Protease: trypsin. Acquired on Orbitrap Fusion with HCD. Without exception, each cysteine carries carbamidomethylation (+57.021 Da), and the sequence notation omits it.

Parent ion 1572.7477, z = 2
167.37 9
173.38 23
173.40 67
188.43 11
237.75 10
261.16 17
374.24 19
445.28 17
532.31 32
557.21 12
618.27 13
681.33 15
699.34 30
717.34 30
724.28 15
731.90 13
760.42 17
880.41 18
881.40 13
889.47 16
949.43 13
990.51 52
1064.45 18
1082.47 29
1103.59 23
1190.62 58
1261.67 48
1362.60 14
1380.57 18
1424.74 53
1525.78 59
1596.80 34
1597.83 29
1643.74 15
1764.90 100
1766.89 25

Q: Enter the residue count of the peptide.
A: 31 residues in total.

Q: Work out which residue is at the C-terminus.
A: Lysine, written K.

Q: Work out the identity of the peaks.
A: 261.16 y2; 374.24 y3; 445.28 y4; 532.31 y5; 760.42 y7; 889.47 y8; 990.51 y9; 1103.59 y10; 1190.62 y11; 1261.67 y12; 1424.74 y13; 1525.78 y14; 1596.80 y15; 1764.90 y17; 618.27 b7; 717.34 b8; 880.41 b9; 1082.47 b11; 1380.57 b14; 699.34 b8-18; 949.43 b10-18; 1064.45 b11-18; 1362.60 b14-18

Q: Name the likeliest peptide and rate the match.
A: GSTISGDVYSDPSNPAATYASLTEN[Deamidated]LSALNK
ID confidence: 95%